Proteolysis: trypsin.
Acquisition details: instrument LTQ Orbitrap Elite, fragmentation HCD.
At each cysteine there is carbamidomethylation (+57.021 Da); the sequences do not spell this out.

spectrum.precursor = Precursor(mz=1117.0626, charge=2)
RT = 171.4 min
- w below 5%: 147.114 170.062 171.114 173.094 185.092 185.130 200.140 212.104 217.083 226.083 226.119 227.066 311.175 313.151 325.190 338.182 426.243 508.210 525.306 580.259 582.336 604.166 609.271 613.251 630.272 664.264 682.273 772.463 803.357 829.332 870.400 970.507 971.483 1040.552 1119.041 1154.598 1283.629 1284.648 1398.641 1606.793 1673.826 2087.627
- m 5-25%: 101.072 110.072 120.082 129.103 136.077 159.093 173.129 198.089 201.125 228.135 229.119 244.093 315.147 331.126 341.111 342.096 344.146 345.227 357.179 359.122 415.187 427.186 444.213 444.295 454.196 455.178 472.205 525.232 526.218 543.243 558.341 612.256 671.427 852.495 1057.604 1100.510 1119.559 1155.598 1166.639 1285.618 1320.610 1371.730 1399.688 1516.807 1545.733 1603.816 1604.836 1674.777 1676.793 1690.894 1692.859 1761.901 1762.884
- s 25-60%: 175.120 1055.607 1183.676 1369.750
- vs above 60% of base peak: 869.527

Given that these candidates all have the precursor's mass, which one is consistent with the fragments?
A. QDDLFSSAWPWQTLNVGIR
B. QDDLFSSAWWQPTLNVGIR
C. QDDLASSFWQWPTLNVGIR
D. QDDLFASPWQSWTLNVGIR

C, peptide QDDLASSFWQWPTLNVGIR. Matches among the b and y ions: 12 for A, 13 for B, 19 for C and 10 for D.

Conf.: very high, 99%
Matched peaks: 101.072 (a1); 120.082 (immonium F); 159.093 (immonium W); 171.114 (internal-GI); 175.120 (y1); 185.130 (internal-LA); 200.140 (internal-LN-28); 201.125 (internal-DL-28); 226.083 (b2-18); 227.066 (b2-17); 228.135 (internal-LN); 229.119 (internal-DL); 244.093 (b2); 315.147 (internal-WQ); 331.126 (a3); 341.111 (b3-18); 342.096 (b3-17); 344.146 (internal-DDL); 345.227 (y3); 359.122 (b3); 415.187 (internal-DDLA); 444.213 (a4); 444.295 (y4); 454.196 (b4-18); 455.178 (b4-17); 472.205 (b4); 525.232 (b5-18); 525.306 (internal-PTLNV); 526.218 (b5-17); 543.243 (b5); 558.341 (y5); 612.256 (b6-18); 613.251 (b6-17); 630.272 (b6); 671.427 (y6); 772.463 (y7); 852.495 (y8-17); 869.527 (y8); 1055.607 (y9); 1166.639 (y10-17); 1183.676 (y10); 1369.750 (y11); 1516.807 (y12); 1603.816 (y13); 1673.826 (y14-17); 1690.894 (y14); 1761.901 (y15)